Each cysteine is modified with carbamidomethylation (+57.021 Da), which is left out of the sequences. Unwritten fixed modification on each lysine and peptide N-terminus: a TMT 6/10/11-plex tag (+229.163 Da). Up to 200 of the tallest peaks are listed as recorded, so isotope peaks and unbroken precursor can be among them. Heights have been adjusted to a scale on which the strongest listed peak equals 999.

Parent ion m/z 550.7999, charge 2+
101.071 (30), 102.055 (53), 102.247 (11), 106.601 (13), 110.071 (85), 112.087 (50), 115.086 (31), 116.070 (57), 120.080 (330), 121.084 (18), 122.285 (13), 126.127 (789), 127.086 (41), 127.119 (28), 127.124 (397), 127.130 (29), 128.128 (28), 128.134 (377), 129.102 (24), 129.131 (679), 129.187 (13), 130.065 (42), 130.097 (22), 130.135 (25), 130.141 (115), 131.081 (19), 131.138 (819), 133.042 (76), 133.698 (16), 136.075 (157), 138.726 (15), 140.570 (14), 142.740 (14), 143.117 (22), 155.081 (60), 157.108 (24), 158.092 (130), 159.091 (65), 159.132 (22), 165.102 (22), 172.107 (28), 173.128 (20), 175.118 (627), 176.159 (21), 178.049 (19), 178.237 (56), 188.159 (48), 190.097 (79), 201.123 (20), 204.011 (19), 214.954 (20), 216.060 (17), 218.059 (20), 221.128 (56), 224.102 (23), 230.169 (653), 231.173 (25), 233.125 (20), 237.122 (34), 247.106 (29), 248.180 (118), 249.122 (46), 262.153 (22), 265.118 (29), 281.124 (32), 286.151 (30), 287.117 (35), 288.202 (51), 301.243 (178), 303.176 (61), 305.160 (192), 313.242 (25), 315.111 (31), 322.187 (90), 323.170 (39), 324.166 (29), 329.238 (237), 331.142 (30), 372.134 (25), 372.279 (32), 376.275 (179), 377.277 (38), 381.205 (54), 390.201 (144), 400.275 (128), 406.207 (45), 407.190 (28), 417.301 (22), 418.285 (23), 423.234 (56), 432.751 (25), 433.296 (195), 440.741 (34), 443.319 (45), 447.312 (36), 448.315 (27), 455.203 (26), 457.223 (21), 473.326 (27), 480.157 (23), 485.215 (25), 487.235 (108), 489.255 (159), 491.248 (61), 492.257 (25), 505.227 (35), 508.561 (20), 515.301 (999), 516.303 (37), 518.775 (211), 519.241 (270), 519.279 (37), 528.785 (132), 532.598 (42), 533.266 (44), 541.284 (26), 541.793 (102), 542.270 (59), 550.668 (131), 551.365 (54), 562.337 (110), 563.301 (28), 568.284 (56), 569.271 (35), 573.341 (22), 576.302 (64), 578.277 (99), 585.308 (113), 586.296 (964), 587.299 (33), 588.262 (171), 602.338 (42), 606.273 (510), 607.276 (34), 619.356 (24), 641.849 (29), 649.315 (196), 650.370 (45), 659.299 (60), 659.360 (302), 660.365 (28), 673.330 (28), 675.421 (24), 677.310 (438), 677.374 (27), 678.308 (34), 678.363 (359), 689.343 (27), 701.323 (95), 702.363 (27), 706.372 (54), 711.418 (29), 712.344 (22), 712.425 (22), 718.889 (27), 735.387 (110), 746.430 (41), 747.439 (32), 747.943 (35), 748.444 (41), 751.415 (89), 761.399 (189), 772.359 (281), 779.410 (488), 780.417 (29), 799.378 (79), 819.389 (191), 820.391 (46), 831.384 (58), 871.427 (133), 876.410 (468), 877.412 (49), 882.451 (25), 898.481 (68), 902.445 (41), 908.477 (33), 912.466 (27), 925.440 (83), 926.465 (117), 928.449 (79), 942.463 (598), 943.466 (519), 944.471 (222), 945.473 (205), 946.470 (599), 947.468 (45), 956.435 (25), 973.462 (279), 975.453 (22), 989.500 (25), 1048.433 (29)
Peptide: VADYTFR [99%]
Precursor neutral mass: 1099.585 Da | Stretches of unproven order: none
Annotated peaks:
- 112.087: imm R-NH3
- 120.080: imm F
- 121.084: imm F isotope
- 126.127: reporter ion
- 127.119: reporter ion
- 127.124: reporter ion
- 127.130: reporter ion
- 128.128: reporter ion
- 128.134: reporter ion
- 129.131: reporter ion
- 130.135: reporter ion
- 130.141: reporter ion
- 131.138: reporter ion
- 136.075: imm Y
- 157.108: y1-H2O
- 158.092: y1-NH3
- 175.118: y1
- 230.169: tag ion
- 231.173: tag ion isotope
- 301.243: a1
- 305.160: y2-NH3
- 322.187: y2
- 329.238: b1
- 372.279: a2
- 400.275: b2
- 406.207: y3-NH3
- 423.234: y3
- 515.301: b3
- 516.303: b3 isotope
- 541.793: parent-H2O^2
- 568.284: y4-H2O
- 569.271: y4-NH3
- 586.296: y4
- 587.299: y4 isotope
- 650.370: a4
- 678.363: b4
- 701.323: y5
- 751.415: a5
- 761.399: b5-H2O
- 772.359: y6
- 779.410: b5
- 780.417: b5 isotope
- 908.477: b6-H2O

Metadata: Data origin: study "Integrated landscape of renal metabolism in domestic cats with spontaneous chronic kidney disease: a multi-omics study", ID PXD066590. Sample source (organism): Felis catus. Sample details: material: kidney cortex. Proteins were subjected to digestion with trypsin. MS/MS acquired on Orbitrap Fusion Lumos.